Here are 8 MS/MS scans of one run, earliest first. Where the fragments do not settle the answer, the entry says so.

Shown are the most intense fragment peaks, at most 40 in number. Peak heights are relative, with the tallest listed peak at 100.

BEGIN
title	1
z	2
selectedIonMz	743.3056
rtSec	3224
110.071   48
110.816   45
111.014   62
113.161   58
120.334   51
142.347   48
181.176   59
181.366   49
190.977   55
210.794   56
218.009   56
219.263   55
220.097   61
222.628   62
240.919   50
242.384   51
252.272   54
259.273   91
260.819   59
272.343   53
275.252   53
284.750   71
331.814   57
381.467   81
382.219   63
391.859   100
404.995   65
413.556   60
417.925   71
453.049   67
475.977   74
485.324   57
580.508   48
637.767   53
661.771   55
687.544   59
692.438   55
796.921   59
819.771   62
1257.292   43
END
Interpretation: unknown

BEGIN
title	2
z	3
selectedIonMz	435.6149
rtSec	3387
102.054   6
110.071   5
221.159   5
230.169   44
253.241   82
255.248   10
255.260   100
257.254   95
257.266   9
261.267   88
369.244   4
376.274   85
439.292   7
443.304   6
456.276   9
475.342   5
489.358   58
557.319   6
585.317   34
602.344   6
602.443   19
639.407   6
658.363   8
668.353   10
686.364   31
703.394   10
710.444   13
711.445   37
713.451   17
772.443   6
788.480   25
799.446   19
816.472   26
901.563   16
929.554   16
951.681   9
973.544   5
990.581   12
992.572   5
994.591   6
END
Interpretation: (+229.16)-RSETIIK(+229.16) (more likely than not); alternatively (+229.16)-RSTELLK(+229.16) (less likely)
Peak annotations, assuming the first: y1+ (376.274); y2+ (489.358); whole tag (230.169); b3-NH3+ (585.317); b4-NH3+ (686.364); b5+ (816.472); a5+ (788.480); b5-NH3+ (799.446); y3+ (602.443); b6+ (929.554); y6-H2O+ (901.563); b4+ (703.394); b2-NH3+ (456.276); b3+ (602.344); imm(E) (102.054)

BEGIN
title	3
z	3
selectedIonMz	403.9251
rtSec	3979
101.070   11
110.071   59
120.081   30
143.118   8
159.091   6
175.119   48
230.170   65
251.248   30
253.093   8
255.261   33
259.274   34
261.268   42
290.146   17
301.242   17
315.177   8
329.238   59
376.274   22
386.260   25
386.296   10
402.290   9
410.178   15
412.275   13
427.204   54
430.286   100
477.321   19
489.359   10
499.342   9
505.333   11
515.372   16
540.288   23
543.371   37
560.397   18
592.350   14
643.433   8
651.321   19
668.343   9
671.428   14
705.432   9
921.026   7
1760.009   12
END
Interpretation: not identified
A peptide near this m/z would explain some peaks: (+229.16)-VTLQIHDR, 3+, precursor 404.24. Ions: y1+ (175.119); y2+ (290.146); y3+ (427.204); b2+ (430.286); y4+ (540.288); b3+ (543.371); y5+ (668.343); b4+ (671.428)

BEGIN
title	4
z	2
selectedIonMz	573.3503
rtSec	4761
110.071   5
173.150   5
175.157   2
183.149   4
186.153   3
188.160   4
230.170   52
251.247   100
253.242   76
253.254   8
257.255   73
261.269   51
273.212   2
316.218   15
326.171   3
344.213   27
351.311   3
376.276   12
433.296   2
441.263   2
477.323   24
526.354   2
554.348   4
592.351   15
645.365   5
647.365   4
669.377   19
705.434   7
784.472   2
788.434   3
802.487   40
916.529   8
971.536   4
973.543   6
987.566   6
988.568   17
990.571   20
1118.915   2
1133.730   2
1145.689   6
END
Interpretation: unassigned

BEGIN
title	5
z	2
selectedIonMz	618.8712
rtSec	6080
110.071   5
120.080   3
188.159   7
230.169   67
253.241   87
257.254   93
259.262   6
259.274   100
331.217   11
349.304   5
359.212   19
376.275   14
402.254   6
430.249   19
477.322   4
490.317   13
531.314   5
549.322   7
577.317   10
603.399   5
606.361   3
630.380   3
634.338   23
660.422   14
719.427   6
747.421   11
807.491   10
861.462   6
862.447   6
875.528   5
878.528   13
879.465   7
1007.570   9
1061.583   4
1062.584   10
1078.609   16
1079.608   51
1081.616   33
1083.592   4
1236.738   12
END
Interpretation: (+229.16)-EAFGINK(+229.16) (highly likely)
Intensity explained: 37%
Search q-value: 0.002
Organism: Mytilus galloprovincialis
Order not fixed by the main ion series: none
Peak annotations: whole tag (230.169); b4+ (634.338); b1+ (359.212); b2+ (430.249); y4+ (660.422); y1+ (376.275); y6+ (878.528); y2+ (490.317); precursor+ (1236.738); a1+ (331.217); b5+ (747.421); b3+ (577.317); y5+ (807.491); a3+ (549.322); a2+ (402.254); a5+ (719.427); b6+ (861.462); y3+ (603.399); imm(F) (120.080)

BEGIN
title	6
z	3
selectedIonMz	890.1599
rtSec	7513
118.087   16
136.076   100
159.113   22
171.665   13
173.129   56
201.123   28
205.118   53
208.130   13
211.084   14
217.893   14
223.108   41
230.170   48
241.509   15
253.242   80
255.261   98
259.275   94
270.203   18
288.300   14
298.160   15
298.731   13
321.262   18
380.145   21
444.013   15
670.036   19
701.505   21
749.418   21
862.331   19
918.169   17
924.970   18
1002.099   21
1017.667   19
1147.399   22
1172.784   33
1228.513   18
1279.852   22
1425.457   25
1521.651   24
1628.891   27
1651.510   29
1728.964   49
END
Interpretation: (+229.16)-LK(+229.16)K(+229.16)DNPESEGVSYESLSV (about even)
Peak annotations: imm(Y) (136.076); y2+ (205.118); whole tag (230.170); b4+ (1172.784); y1+ (118.087)

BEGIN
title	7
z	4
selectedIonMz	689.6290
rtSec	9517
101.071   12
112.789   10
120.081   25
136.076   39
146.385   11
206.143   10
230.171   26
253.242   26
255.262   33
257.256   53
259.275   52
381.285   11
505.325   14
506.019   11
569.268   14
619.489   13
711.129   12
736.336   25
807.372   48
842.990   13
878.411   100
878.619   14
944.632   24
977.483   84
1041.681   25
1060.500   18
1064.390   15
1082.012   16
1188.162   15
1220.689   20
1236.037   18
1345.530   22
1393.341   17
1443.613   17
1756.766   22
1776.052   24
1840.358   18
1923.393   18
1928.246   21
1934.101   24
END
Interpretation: (+229.16)-DFEDAAVYEFAVQPPNK(+229.16)K(+229.16) (highly likely)
Intensity explained: 41%
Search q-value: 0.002
Organism: Mytilus galloprovincialis
Order not fixed by the main ion series: D1-D4, Y8-Q13, P15-K18
Peak annotations: b6+ (878.411); b7+ (977.483); b5+ (807.372); imm(Y) (136.076); whole tag (230.171); y5+ (1041.681); b4+ (736.336); imm(F) (120.081); y4+ (944.632); imm(Q) (101.071)

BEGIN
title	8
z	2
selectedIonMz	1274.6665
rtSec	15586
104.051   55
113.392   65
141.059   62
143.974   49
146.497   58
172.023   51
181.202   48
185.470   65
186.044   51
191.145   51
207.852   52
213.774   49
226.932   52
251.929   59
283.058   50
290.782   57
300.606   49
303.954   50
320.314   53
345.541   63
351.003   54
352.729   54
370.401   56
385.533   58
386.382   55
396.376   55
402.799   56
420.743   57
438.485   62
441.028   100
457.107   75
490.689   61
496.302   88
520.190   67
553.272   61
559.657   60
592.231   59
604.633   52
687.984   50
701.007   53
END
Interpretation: no confident match

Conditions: The specimen is from Mytilus galloprovincialis. Experimental condition: run type: fraction series; material: gills; mixed conditions: control, solvent control (acetone) and TDCPP 10 µg/L at 7 and 28 days; extract: high pH reversed-phase peptide fraction; fraction: fraction 5. Proteins were cut into peptides with trypsin. Acquired on LTQ Orbitrap Elite.